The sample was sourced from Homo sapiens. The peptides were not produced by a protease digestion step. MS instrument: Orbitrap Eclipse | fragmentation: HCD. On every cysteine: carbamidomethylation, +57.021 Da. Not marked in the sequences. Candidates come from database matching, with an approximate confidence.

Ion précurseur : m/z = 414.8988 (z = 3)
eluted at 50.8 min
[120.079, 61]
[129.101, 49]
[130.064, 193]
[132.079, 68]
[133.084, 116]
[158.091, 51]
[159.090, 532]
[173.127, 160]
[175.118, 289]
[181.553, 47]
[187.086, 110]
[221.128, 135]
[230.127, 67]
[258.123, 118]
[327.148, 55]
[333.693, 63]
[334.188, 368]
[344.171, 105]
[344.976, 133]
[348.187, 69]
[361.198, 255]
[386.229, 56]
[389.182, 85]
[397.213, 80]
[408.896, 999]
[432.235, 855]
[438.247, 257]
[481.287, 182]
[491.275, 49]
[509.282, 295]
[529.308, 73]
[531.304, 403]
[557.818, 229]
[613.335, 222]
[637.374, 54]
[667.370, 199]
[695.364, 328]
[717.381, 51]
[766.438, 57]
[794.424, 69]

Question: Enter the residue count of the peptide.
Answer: The peptide is 10 residues long.

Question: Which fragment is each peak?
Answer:
158.091: a2
159.090: immonium W
175.118: y1
230.127: internal AW-CO
258.123: internal AW
344.171: y2-NH3
348.187: b6-NH3++
361.198: y2
408.896: precursor-H2O+++
432.235: y3
438.247: b4-NH3
509.282: b5-NH3
529.308: y8++
531.304: y4
557.818: y9++
695.364: b6-NH3
717.381: y5
794.424: b7-NH3

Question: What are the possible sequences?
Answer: QGIRAWVAWR (0.99)

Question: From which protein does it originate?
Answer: Lysozyme C (LYZ, P61626), residues 122 to 131.

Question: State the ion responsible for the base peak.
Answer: The annotation at m/z 408.896 is precursor-H2O+++, which stands for the whole peptide after loss of water.

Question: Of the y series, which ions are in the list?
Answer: y1, y2, y3, y4, y5, y8 and y9.

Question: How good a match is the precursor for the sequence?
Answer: theoretical_mz=414.9000; error=-2.9 ppm.